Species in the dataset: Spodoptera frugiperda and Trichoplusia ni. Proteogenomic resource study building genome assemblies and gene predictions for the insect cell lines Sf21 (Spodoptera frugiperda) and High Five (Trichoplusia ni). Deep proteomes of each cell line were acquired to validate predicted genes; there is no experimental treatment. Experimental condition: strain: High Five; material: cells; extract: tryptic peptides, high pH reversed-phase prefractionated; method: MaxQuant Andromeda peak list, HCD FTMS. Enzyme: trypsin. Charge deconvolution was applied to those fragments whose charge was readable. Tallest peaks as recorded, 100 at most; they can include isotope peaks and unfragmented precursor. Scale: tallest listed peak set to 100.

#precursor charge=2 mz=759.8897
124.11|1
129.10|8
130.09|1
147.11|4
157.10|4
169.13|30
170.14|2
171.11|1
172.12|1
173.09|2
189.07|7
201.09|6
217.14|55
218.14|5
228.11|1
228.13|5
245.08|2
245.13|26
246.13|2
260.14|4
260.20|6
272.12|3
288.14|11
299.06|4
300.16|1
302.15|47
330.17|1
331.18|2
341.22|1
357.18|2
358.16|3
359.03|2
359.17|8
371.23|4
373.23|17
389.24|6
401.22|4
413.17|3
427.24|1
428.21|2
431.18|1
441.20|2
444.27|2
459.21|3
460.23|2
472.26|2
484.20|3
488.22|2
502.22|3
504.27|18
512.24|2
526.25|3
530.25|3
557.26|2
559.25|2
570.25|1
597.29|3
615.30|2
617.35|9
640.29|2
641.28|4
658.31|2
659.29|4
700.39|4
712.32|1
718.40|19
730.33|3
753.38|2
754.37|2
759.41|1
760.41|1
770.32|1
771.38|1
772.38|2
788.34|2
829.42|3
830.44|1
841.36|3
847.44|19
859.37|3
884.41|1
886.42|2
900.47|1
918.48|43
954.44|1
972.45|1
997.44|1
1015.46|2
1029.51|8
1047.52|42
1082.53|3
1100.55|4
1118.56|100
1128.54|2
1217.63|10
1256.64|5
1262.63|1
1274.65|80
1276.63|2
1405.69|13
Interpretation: IMGVAEAETIDELK
Estimated confidence: very strong, 99%
Mass error: +0.1 ppm | Intensity explained: 82% | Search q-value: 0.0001 | Protein match: Thioredoxin domain-containing protein 5 homolog (LOC113496860, A0A7E5VUL8) | Residues: 233-246 | Species: Trichoplusia ni | Observed mass: 1517.765 Da
Fragment matches: 129.10 [y1-H2O] | 130.09 [y1-NH3] | 147.11 [y1] | 157.10 [int(GV)] | 171.11 [int(VA)] | 173.09 [int(AE-CO)] | 189.07 [int(MG)] | 201.09 [int(AE)] | 217.14 [a2] | 218.14 [a2 iso1] | 228.13 [int(GVA)] | 245.08 [int(DE)] | 245.13 [b2] | 246.13 [b2 iso1] | 260.20 [y2] | 272.12 [int(AEA)] | 288.14 [int(MGV)] | 300.16 [int(VAE)] | 302.15 [b3] | 357.18 [int(GVAE)] | 358.16 [int(IDE)] | 359.17 [int(MGVA)] | 371.23 [y3-H2O] | 373.23 [a4] | 389.24 [y3] | 401.22 [b4] | 431.18 [int(EAET)] | 444.27 [a5] | 459.21 [int(ETID)] | 472.26 [b5] | 504.27 [y4] | 617.35 [y5] | 700.39 [y6-H2O] | 718.40 [y6] | 847.44 [y7] | 900.47 [y8-H2O] | 918.48 [y8] | 1029.51 [y9-H2O] | 1047.52 [y9] | 1100.55 [y10-H2O] | 1118.56 [y10] | 1217.63 [y11] | 1256.64 [y12-H2O] | 1274.65 [y12] | 1405.69 [y13]